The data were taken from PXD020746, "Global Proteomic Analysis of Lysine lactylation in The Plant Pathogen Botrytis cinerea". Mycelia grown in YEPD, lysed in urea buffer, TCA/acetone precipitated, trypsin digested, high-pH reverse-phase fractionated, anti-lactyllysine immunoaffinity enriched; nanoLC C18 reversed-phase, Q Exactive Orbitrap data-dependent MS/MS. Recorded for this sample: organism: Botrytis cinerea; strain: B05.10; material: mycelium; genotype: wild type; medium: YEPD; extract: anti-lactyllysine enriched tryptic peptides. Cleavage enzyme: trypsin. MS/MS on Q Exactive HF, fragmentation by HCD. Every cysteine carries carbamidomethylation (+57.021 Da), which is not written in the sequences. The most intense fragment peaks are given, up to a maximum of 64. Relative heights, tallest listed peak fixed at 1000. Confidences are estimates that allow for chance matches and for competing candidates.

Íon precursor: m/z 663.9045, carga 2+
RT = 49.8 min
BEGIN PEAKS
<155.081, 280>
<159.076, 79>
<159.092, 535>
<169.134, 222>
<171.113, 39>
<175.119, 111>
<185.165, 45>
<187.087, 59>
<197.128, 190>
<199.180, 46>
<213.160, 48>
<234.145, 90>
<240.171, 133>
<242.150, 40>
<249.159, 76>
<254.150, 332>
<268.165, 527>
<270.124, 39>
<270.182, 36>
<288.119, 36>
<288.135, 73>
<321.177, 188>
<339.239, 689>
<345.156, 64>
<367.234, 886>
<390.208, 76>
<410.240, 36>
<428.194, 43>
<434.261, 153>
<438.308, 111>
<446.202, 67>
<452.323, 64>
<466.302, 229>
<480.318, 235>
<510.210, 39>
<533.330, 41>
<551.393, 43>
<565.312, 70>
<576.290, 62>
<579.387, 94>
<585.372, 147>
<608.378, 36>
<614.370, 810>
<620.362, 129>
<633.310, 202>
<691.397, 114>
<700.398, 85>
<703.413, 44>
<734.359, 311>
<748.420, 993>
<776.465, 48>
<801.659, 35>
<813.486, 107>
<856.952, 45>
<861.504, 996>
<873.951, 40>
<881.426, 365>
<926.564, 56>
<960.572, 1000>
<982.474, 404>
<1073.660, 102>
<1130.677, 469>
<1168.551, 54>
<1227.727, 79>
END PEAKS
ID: VPGIVIGASVLSSK 0.99
PTMs: none
Formula: C60H107N15O18
Calculated mass: 1325.7919 Da
Intensity explained: 72%
Bonds covered: 12 of 13
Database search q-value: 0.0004
Precursor neutral mass: 1325.794 Da
Residues whose order the peaks leave open: S13-K14
Annotated peaks: 960.572 [y10], 861.504 [y9], 748.420 [y8], 367.234 [b4], 614.370 [y13²⁺], 339.239 [a4], 268.165 [PGI internal], 1130.677 [y12], 254.150 [b3], 155.081 [PG internal], 480.318 [PGIVI internal], 466.302 [b5], 169.134 [a2], 197.128 [b2], 321.177 [y3], 434.261 [y4], 620.362 [y6], 691.397 [y7], 438.308 [a5], 1073.660 [y11], 579.387 [b6], 234.145 [y2], 1227.727 [y13], 213.160 [IV internal], 776.465 [b9-H2O], 185.165 [IV-CO internal], 551.393 [a6], 533.330 [y5], 242.150 [IGA internal], 171.113 [GI internal], 270.182 [GIV internal]
Looks chimeric with: SAWTFTGWTNR, 2+, precursor 663.81. Ions: 159.076 [b2], 175.119 [y1], 345.156 [b3], 390.208 [y3], 446.202 [b4], 576.290 [y4], 633.310 [y5], 734.359 [y6], 881.426 [y7], 982.474 [y8], 1168.551 [y9]